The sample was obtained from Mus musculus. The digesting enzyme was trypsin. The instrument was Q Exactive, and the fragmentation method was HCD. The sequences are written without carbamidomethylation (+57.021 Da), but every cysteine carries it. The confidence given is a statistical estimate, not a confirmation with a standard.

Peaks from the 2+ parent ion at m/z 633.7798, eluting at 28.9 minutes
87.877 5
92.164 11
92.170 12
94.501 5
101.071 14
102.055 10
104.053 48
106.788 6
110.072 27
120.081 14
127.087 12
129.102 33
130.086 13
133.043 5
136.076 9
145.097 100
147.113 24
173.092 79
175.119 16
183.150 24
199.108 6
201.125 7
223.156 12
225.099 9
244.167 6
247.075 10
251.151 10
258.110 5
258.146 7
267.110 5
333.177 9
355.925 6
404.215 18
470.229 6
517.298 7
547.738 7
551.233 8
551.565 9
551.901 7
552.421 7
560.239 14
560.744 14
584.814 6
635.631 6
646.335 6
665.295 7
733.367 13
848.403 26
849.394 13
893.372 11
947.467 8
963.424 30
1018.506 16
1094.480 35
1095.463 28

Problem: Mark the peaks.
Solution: 102.055 -> immonium E, 104.053 -> immonium M, 129.102 -> y1-H2O, 130.086 -> y1-NH3, 145.097 -> a2, 147.113 -> y1, 173.092 -> b2, 247.075 -> internal MD, 258.110 -> internal AGE, 258.146 -> y2-H2O, 333.177 -> y3, 404.215 -> y4, 517.298 -> y5, 547.738 -> y10²⁺, 646.335 -> y6, 733.367 -> y7, 848.403 -> y8, 963.424 -> y9, 1094.480 -> y10

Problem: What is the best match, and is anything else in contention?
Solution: TAMDN[+0.9840]SEIAGEK
Estimated probability: 0.99